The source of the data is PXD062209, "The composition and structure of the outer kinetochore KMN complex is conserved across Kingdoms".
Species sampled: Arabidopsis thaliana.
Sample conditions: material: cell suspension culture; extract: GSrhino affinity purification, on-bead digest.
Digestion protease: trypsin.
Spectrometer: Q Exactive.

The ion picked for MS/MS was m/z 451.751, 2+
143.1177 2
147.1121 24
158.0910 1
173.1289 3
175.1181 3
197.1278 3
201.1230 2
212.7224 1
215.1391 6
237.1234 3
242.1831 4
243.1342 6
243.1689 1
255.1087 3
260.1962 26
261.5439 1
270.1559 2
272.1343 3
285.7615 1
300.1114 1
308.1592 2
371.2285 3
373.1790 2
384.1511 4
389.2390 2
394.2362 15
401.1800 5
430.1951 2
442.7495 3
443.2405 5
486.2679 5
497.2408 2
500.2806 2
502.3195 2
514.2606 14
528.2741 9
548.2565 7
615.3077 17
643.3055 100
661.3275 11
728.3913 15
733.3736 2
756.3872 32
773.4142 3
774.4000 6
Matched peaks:
| m/z | ion |
|---|---|
| 147.1121 | y1 +K |
| 260.1962 | y2 +L |
| 389.2390 | y3 +E |
| 502.3195 | y4 +I |
| 394.2362 | y6^2+ +RE |
| 272.1343 | b2 +DR |
| 401.1800 | b3 +E |
| 514.2606 | b4 +I |
| 643.3055 | b5 +E |
| 756.3872 | b6 +L |
| 243.1689 | y2-NH3 |
| 371.2285 | y3-H2O |
| 255.1087 | b2-NH3 |
| 384.1511 | b3-NH3 |
| 373.1790 | a3 |
| 486.2679 | a4 |
| 615.3077 | a5 |
| 728.3913 | a6 |
| 443.2405 | parent-NH3^2+ |
| 215.1391 | internal-EI-CO |
| 243.1342 | internal-EI |
| 528.2741 | internal-REIE |
Likeliest peptide: DREIELK (0.99)
Mods: none
Elemental formula: C38H67N11O14
Calculated mass: 901.4869 Da
Cleavages seen: 6 of 6
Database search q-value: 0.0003
Observed mass: 901.487 Da
Order taken from the database: none